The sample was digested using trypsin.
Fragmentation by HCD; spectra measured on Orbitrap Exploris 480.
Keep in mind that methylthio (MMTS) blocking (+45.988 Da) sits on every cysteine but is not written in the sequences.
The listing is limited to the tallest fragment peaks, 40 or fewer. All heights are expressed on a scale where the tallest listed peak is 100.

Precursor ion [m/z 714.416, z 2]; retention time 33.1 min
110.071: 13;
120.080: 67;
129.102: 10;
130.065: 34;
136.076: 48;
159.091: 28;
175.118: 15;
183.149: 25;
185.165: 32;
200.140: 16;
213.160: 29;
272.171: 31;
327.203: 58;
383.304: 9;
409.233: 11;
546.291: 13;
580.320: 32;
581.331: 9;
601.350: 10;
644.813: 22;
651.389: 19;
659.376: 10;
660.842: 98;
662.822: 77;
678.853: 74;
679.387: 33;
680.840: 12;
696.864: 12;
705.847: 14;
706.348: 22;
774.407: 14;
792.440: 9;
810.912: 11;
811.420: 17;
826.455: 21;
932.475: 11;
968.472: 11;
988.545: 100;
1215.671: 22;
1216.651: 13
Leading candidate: IVNLPVEEFIVR 90%
Theoretical neutral mass: 1426.8184 Da | Intensity explained: 30% | Backbone bonds with an ion: 4 of 11 | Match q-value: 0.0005 | Observed mass: 1426.817 Da | Stretches of unproven order: I1-V2, P5-V11
Fragment assignments:
m/z 120.080: F immonium
m/z 175.118: y1+
m/z 185.165: a2+
m/z 213.160: b2+
m/z 327.203: b3+
m/z 774.407: y6-H2O+
m/z 988.545: y8+
m/z 1215.671: y10+